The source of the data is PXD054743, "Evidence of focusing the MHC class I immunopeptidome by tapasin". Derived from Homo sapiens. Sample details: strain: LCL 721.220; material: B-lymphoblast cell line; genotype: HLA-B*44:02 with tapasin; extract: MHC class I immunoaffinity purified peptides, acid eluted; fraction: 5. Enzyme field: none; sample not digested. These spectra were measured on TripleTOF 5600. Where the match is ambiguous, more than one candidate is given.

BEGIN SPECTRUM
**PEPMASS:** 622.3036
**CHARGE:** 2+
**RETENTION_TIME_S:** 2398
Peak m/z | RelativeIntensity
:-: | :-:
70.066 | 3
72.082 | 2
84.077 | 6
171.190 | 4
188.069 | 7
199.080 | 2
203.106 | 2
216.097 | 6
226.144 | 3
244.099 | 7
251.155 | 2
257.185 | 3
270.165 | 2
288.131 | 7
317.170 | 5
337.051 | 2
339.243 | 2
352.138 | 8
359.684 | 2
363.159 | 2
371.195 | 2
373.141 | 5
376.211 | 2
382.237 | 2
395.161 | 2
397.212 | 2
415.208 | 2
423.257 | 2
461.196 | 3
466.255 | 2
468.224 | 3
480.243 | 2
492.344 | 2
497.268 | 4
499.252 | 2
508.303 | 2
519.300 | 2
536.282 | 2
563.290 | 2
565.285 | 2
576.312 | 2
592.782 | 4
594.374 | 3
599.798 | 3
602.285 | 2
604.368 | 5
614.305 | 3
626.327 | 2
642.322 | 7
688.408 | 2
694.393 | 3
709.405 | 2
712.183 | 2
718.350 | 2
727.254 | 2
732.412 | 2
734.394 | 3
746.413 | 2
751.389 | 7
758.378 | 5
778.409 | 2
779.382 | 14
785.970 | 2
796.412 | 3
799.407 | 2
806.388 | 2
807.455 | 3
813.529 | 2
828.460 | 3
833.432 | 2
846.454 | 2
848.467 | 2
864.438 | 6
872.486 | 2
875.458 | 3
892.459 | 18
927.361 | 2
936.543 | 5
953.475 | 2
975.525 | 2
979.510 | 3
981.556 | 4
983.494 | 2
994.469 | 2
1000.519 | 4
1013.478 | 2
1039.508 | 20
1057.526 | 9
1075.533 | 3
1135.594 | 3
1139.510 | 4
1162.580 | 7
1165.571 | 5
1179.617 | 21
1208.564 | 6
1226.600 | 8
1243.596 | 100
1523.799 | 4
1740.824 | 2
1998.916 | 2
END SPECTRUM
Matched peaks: y2 +M[+15.9949]W 352.14; y4 +HL 602.29; y5 +R 758.38; y7 +EL 1000.52; y8++ +E 565.29; b2 +NE 244.10; b3 +E 373.14; b5 +LR 642.32; b6 +H 779.38; b7 +L 892.46; b8 +M[+15.9949] 1039.51; y7-NH3 983.49; b7-NH3 875.46; a2 216.10; a6 751.39; precursor 1243.60
Candidates:
1. NEELRHLM[+15.9949]W: firm, 99%
Modified residues: oxidation on M8
Monoisotopic mass: 1242.5815 Da
Matched intensity: 45%
Backbone bonds with an ion: 8 of 8
Observed mass: 1242.593 Da